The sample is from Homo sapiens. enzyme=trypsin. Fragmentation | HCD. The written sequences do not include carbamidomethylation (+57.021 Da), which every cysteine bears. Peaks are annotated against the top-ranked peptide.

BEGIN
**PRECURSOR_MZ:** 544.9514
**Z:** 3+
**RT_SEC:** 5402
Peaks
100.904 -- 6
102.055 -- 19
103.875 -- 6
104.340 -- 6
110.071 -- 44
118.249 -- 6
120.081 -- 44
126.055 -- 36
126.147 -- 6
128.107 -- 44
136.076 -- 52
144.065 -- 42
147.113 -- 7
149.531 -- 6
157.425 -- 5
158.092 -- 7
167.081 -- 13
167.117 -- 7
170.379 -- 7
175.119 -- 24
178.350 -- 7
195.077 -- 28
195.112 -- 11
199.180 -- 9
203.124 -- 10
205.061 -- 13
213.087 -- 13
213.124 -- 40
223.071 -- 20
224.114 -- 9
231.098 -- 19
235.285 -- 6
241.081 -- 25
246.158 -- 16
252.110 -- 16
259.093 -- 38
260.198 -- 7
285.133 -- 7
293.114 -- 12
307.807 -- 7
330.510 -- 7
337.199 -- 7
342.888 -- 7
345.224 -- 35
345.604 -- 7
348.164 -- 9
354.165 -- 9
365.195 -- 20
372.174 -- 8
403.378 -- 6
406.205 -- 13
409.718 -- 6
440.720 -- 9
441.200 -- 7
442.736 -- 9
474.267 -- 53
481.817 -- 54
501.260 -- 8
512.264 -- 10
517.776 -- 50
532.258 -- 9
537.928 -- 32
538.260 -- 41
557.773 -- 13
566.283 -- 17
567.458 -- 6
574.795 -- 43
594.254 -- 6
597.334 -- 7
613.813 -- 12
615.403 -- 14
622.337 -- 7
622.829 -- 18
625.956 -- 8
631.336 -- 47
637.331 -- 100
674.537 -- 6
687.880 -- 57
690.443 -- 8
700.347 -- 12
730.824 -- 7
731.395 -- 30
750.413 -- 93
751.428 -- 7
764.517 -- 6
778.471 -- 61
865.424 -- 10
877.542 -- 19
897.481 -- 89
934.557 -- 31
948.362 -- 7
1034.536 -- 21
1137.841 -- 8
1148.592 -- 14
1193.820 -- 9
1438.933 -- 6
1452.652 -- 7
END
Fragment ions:
175.12 y1
246.16 y2
345.22 y3
474.27 y4
637.33 y5
750.41 y6
897.48 y7
1034.54 y8
517.78 y8^2+
1148.59 y9
574.80 y9^2+
631.34 y10^2+
687.88 y11^2+
731.40 y12^2+
259.09 b2
372.17 b3
158.09 y1-NH3
566.28 y9-NH3^2+
622.34 y10-H2O^2+
622.83 y10-NH3^2+
241.08 b2-H2O
354.17 b3-H2O
865.42 b7-H2O
144.07 a1
231.10 a2
224.11 int(NH-CO)
252.11 int(NH)
285.13 int(HF)
293.11 int(YE)
365.20 int(LNH)
512.26 int(LNHF)
102.06 imm. E
110.07 imm. H
120.08 imm. F
136.08 imm. Y
Leading candidate: (ac)-ESLLNHFLYEVAR, probability 0.99
Molecular formula: C75H113N19O22
Calculated mass: 1631.8308 Da
Matched intensity: 58%
Backbone bonds with an ion: 12 of 12
Protein match: Afamin (AFM, P43652)
Organism: Homo sapiens
Precursor neutral mass: 1631.832 Da
Residues the ladder does not order: none